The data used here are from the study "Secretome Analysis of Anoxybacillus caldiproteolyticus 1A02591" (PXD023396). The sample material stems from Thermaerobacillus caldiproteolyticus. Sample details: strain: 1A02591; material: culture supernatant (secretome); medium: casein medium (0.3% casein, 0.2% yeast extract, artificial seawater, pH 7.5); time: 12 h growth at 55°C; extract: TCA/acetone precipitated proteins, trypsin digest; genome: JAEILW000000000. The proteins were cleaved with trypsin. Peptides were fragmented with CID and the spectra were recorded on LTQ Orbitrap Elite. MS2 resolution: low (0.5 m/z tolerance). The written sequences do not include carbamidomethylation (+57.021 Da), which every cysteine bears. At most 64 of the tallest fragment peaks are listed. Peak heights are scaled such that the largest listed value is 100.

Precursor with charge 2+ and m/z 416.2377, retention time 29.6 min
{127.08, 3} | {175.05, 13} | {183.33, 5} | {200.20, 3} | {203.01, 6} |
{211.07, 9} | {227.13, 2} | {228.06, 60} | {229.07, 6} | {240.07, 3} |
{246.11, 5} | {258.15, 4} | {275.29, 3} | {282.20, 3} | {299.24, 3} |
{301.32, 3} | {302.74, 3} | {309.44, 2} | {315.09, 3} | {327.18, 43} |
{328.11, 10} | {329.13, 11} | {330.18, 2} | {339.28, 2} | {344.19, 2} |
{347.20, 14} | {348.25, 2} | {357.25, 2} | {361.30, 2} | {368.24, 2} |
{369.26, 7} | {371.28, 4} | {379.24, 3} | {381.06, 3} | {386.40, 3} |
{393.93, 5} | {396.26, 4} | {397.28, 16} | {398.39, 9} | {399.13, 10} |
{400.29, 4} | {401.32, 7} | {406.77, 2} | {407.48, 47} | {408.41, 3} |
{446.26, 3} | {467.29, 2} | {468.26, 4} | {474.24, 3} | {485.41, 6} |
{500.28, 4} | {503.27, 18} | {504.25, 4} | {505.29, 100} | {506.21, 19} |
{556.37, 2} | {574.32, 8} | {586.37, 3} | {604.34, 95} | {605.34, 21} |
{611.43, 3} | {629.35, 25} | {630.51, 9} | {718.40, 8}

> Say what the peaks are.
y1 (175.05), a2 (200.20), b2-NH3 (211.07), b2 (228.06), y2 (246.11), a3 (299.24), b3 (327.18), y3-H2O (329.13), y3 (347.20), b4-H2O (396.26), b4-NH3 (397.28), precursor-H2O^2+ (407.48), b5-H2O (467.29), b5-NH3 (468.26), b5 (485.41), y5 (505.29), y5 13C (506.21), y6 (604.34), y6 13C (605.34), a7 (629.35), y7 (718.40)

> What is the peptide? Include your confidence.
LNVSATAR
Assignment confidence: 99%

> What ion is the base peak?
m/z 505.29: y5, the last 5 residues (SATAR), charge 1+.

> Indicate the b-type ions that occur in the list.
b2, b3 and b5.

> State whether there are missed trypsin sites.
No, none.

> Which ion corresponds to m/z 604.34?
m/z 604.34 is y6: the last 6 residues (VSATAR), charge 1+.